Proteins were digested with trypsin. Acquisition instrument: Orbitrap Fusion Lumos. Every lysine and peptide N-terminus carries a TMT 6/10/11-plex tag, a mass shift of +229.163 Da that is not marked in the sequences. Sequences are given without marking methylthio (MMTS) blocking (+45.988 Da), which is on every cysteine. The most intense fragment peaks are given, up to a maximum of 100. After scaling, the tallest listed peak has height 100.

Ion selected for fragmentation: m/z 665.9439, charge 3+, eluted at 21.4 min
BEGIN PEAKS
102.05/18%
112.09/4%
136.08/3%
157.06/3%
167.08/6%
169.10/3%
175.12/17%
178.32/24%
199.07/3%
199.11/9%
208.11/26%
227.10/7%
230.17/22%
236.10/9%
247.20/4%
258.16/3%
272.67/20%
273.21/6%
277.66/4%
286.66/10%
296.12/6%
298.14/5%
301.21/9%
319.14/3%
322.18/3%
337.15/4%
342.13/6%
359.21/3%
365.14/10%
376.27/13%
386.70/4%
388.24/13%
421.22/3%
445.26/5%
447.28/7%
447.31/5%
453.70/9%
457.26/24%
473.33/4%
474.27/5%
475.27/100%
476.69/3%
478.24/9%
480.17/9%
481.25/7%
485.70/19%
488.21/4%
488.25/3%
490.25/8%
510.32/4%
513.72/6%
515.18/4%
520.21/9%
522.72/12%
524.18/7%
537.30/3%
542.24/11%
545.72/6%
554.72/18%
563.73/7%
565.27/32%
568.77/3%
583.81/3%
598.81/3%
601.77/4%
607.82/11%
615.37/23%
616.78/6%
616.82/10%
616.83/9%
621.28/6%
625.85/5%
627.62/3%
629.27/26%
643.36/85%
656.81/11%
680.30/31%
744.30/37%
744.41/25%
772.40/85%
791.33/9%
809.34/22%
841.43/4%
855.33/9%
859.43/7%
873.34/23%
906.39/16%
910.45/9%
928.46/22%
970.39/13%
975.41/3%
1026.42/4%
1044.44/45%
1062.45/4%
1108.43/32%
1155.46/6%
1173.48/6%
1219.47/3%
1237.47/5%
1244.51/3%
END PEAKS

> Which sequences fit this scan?
ASSPAESS(+79.97)PEDSGYM(+15.99)R
Reliability: very strong, 99%

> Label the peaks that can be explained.
E immonium 102.05 | R-NH3 immonium 112.09 | Y immonium 136.08 | internal PA 169.10 | y1 175.12 | internal PE-CO 199.11 | internal PE 227.10 | cleaved tag 230.17 | y2-CH4SO 258.16 | a1 273.21 | internal PAE 298.14 | b1 301.21 | internal PED 342.13 | b2 388.24 | y3-CH4SO 421.22 | a3 447.28 | y8-CH4SO++ 453.70 | b3-H2O 457.26 | b3 475.27 | y8-H2O++ 476.69 | y4-CH4SO 478.24 | y8++ 485.70 | y9-H3PO4++ 520.21 | y4 542.24 | y10-H3PO4++ 563.73 | y5-CH4SO 565.27 | a5 615.37 | y5 629.27 | b5 643.36 | y6-CH4SO 680.30 | y6 744.30 | a6 744.41 | b6 772.40 | y7-CH4SO 809.34 | b7-H2O 841.43 | y7-H2O 855.33 | b7 859.43 | y7 873.34 | y8-CH4SO 906.39 | b8-H3PO4 928.46 | y8 970.39 | b8 1026.42

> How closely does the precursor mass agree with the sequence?
Taking 665.9450 as the calculated m/z, the error equals -1.6 ppm.

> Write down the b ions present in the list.
b1, b2, b3, b5, b6, b7 and b8.

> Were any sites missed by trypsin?
None were missed.

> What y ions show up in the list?
y1, y4, y5, y6, y7 and y8.